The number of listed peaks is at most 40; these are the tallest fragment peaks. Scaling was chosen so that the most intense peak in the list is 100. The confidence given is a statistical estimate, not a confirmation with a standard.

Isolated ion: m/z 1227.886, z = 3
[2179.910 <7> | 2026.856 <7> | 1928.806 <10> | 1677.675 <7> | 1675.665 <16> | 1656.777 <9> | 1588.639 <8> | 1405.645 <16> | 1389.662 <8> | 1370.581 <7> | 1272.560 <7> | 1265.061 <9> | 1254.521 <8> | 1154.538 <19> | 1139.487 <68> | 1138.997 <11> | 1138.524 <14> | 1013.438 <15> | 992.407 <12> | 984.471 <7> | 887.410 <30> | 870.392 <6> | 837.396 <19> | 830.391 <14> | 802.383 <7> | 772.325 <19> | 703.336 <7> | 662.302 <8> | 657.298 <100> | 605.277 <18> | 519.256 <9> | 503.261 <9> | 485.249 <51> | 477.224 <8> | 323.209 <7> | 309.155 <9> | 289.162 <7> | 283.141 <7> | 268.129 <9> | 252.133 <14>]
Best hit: GPQGHQGPAGPPGPP(+15.99)GPPGPPGVSGGGYDFGYDGDFYR
Confidence: 40%
Lower-ranked matches: GPQGHQGPAGPP(+15.99)GPPGPPGPPGVSGGGYDFGYDGDFYR (25%)
Marked peaks (first sequence): 252.13 (internal GPP), 268.13 (internal GPP(+15.99)), 283.14 (b3+), 309.16 (internal GPPG), 477.22 (b5+), 485.25 (y3+), 503.26 (internal PPGPPG), 519.26 (internal PPGPP(+15.99)G), 605.28 (b6+), 657.30 (y5+), 662.30 (b7+), 703.34 (b16++), 772.33 (y6+), 830.39 (b9+), 870.39 (b10-NH3+), 887.41 (b10+), 984.47 (b11+), 992.41 (y8+), 1013.44 (y19++), 1138.52 (b13+), 1139.00 (y22++), 1139.49 (y9+), 1254.52 (y10+), 1272.56 (y25++), 1405.65 (b16+), 1588.64 (y14+), 1656.78 (b19+), 1675.67 (y15+), 1928.81 (y18+), 2179.91 (y21+)

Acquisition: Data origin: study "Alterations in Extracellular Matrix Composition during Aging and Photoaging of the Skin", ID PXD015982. Taxonomy: Homo sapiens. Sample details: material: skin, hip; extract: insoluble ECM fraction (CNBr digest). The proteins were cleaved with trypsin. The instrument used was LTQ Orbitrap Velos.